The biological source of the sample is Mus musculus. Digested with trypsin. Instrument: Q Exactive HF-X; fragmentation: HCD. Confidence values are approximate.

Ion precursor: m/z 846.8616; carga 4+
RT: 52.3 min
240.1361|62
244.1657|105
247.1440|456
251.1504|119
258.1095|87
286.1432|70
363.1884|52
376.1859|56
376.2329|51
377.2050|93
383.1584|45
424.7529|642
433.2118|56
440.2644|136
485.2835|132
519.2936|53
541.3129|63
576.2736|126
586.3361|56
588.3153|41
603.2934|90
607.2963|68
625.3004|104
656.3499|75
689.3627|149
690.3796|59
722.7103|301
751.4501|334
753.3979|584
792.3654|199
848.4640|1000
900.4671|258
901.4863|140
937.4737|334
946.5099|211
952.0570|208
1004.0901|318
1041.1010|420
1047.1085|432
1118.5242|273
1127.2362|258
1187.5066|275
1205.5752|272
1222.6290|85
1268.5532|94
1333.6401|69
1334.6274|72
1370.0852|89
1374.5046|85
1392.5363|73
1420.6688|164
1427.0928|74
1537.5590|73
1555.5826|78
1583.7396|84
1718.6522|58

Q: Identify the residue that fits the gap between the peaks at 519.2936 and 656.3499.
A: The gap amounts to 137.0563; the matching residue is histidine (H) at residue mass 137.0589.

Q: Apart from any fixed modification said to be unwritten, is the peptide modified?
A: No modifications to list.

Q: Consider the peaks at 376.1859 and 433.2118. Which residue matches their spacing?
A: gap=57.0259; residue=glycine (G); residue mass=57.0215

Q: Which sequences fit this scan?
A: {"FVEGVDSDYHDENMYYSQSSMFPHRSEK": 0.99}

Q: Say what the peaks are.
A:
247.1440 b2
286.1432 VEG internal
363.1884 y3
376.1859 b3
377.2050 y6(2+)
433.2118 b4
519.2936 y4
603.2934 y10(2+)
607.2963 PHRSE internal
656.3499 y5
753.3979 y6
792.3654 y13(2+)
900.4671 y7
1118.5242 y9
1205.5752 y10
1268.5532 y20(2+)
1333.6401 y11
1420.6688 y12
1427.0928 y23(2+)
1583.7396 y13